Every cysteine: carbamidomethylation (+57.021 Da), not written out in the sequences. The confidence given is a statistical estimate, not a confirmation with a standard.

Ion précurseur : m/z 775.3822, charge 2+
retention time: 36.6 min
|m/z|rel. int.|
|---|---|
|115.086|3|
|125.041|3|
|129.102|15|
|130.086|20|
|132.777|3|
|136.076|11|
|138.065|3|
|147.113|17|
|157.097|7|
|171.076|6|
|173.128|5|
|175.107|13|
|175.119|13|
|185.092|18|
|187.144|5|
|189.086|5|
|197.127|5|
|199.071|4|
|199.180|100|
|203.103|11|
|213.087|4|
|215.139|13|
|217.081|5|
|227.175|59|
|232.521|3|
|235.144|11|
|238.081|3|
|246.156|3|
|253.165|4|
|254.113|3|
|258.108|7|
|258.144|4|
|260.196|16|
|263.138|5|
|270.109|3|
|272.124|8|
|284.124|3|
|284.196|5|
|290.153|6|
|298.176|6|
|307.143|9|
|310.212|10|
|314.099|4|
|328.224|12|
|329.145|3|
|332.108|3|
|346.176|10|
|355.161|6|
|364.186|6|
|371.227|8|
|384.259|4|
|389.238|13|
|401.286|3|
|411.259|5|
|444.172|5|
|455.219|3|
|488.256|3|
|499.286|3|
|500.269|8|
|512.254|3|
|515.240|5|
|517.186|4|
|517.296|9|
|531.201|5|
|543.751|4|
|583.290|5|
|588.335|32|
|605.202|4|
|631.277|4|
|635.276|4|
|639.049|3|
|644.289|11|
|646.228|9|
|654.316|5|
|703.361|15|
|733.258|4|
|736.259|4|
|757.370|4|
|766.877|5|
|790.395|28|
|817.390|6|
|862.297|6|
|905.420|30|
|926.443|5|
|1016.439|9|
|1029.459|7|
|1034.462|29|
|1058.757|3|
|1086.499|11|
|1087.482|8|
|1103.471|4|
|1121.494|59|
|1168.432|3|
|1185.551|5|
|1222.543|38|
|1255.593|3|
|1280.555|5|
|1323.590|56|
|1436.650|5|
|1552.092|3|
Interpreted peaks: y1 +K 147.113, y2 +I 260.196, y3 +E 389.238, y4 +Q 517.296, y5 +A 588.335, y6 +N[Deamidated] 703.361, y7 +S 790.395, y8 +D 905.420, y9 +E 1034.462, y10 +S 1121.494, y11 +T 1222.543, y12 +T 1323.590, b2 +IL 227.175, b3 +T 328.224, y1-H2O 129.102, y1-NH3 130.086, y3-H2O 371.227, y4-H2O 499.286, y4-NH3 500.269, b3-H2O 310.212, b4-H2O 411.259, b10-NH3 1016.439, a2 199.180, TS-H2O internal 171.076, TT-CO internal 175.107, TT-H2O internal 185.092, LT-CO internal 187.144, TS internal 189.086, LT-H2O internal 197.127, SE-H2O internal 199.071, TT internal 203.103, LT internal 215.139, SE internal 217.081, QE internal 258.108, SED-H2O internal 314.099, AQE internal 329.145, SED internal 332.108, N[Deamidated]AQE internal 444.172
Sequence: ILTTSEDSN[Deamidated]AQEIK
ID confidence: very high
Modified residues: deamidation on N9; Calculated mass: 1548.7519 Da; Matched intensity: 69%; Bond coverage: 12 of 13; Taxon: Homo sapiens

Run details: The sample was prepared from Homo sapiens. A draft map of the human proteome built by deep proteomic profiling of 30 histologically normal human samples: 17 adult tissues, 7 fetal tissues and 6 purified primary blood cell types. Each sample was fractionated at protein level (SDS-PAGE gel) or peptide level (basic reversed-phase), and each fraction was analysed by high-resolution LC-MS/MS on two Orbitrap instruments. The sample: clinical group: histologically normal; time: adult; material: retina; extract: basic reversed-phase peptide fractionation; method: basic reversed-phase fractionation, LTQ Orbitrap Elite; fraction: 23. Digestion enzyme: trypsin. The fragments were produced by HCD.